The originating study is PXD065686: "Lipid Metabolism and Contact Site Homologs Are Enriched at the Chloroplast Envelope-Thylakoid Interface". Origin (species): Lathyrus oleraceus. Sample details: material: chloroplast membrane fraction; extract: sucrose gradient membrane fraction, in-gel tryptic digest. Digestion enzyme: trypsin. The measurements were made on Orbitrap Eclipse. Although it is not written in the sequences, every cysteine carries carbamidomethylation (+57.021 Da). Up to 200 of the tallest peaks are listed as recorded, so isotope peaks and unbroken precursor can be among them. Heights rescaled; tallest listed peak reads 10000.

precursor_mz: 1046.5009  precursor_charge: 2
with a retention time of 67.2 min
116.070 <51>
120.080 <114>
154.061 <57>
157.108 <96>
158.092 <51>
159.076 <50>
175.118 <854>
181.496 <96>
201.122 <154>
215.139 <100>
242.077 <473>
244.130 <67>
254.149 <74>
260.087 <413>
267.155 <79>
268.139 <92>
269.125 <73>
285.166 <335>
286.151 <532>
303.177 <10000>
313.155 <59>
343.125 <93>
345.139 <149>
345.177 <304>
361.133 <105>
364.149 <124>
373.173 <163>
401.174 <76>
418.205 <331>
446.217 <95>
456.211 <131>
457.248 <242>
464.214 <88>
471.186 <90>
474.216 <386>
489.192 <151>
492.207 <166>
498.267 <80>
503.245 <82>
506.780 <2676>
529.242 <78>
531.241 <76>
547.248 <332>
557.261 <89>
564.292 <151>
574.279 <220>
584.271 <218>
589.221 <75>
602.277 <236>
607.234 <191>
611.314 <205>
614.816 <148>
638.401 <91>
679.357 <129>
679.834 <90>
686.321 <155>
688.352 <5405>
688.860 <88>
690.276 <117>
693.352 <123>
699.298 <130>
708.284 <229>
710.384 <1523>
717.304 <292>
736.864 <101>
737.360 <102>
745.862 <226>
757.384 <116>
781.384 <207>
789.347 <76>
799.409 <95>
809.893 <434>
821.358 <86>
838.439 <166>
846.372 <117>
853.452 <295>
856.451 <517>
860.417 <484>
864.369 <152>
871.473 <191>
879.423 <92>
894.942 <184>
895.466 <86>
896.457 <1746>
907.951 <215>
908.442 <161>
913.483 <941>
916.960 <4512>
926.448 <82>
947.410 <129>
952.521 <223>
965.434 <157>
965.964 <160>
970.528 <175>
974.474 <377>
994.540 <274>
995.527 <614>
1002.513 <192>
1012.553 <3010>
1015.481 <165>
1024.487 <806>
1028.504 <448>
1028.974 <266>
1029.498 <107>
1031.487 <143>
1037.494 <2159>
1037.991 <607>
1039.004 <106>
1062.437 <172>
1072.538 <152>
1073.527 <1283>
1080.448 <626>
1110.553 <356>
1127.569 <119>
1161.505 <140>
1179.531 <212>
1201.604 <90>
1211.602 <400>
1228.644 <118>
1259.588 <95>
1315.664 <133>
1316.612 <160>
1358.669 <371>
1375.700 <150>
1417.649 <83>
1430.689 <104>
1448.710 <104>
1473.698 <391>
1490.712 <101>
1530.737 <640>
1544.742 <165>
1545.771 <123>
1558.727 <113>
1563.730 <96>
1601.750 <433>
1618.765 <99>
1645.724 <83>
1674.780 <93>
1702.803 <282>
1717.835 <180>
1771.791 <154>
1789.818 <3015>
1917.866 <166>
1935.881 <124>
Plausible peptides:
1) GSDITGADFTDVPLREDQR (prob. 0.99)
Calculated mass: 2090.9869 Da | Share of listed intensity explained: 74% | Bond coverage: 15 of 18 | Source protein: Thylakoid lumenal 15 kDa protein 1, chloroplastic (KIW84_053625, A0A9D4WT81) | Location: 176-194 | Observed mass: 2090.987 Da
Peak assignments:
120.080,imm. F
157.108,y1-H2O
158.092,y1-NH3
159.076,internal-TG
175.118,y1
215.139,internal-IT
242.077,b3-H2O
260.087,b3
285.166,y2-H2O
286.151,y2-NH3
303.177,y2
345.139,internal-TGAD
345.177,a4
364.149,internal-DFT
373.173,b4
401.174,y3-NH3
418.205,y3
456.211,b5-H2O
474.216,b5
503.245,a6
529.242,y4-H2O
531.241,b6
547.248,y4
564.292,y9^2
574.279,a7
584.271,b7-H2O
602.277,b7
611.314,internal-PLRED
614.816,y10^2
679.834,y11-NH3^2
686.321,y5-NH3
688.352,y11^2
688.860,y11^2+i
699.298,b8-H2O
717.304,b8
736.864,y12-H2O^2
737.360,y12-H2O^2+i
745.862,y12^2
781.384,y13^2
799.409,y6-NH3
809.893,y14^2
860.417,y15^2
864.369,b9
895.466,y7-H2O
896.457,y7-NH3
907.951,y16-H2O^2
908.442,y16-NH3^2
913.483,y7
916.960,y16^2
947.410,b10-H2O
965.964,y17-NH3^2
974.474,y17^2
994.540,y8-H2O
995.527,y8-NH3
1012.553,y8
1037.494,parent-H2O^2
1037.991,parent-H2O^2+i
1062.437,b11-H2O
1080.448,b11
1110.553,y9-NH3
1127.569,y9
1161.505,b12-H2O
1211.602,y10-NH3
1358.669,y11-NH3
1375.700,y11
1473.698,y12-NH3
1490.712,y12
1544.742,y13-NH3
1601.750,y14-NH3
1618.765,y14
1674.780,b16
1702.803,y15-NH3
1789.818,b17
1917.866,b18